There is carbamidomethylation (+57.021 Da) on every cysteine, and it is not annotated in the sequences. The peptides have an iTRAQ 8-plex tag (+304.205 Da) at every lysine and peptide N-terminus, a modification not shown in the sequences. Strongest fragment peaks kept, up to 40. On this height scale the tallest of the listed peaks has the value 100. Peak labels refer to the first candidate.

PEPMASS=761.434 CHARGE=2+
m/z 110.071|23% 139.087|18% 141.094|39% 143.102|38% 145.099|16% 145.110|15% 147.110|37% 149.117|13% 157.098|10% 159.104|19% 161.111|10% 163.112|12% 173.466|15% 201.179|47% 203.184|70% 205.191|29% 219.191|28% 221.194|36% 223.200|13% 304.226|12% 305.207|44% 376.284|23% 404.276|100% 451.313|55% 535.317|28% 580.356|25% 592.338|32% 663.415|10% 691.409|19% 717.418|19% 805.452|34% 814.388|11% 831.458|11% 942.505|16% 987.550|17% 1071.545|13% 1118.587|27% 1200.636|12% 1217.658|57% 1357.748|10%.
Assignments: 404.276 [b1+], 451.313 [y1+], 805.452 [b5+], 592.338 [b3+], 535.317 [b2+], 1118.587 [y7+], 580.356 [y2+], 110.071 [imm. H], 376.284 [a1+], 717.418 [y3+], 691.409 [b4+], 987.550 [y6+], 942.505 [b6+], 1071.545 [b7+], 831.458 [y4+], 663.415 [a4+]
Suggested sequence: VMGVNHEK
Certainty: high
Other contenders: none
PTMs: only the fixed ones | Molecular formula: C52[13C]14H112N18[15N]2O18S | Calculated mass: 1520.8595 Da | Explained intensity: 42% | Bonds covered: 7 of 7 | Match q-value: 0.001 | Observed mass: 1520.853 Da

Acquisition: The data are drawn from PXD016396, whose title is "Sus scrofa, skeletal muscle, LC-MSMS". The sample material stems from Sus scrofa domesticus. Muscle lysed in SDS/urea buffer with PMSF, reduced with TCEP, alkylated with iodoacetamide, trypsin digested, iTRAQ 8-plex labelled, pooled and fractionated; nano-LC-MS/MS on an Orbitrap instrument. Sample conditions: run type: fraction series; strain: Duroc x Landrace x Large White crossbred; material: longissimus dorsi skeletal muscle; multiplexed diets: control (1.31% lysine), lysine deficiency (0.83% lysine), lysine rescue, pooled reference; fraction: 12. Enzyme: trypsin. MS2 spectra: HCD, acquired on Orbitrap Fusion.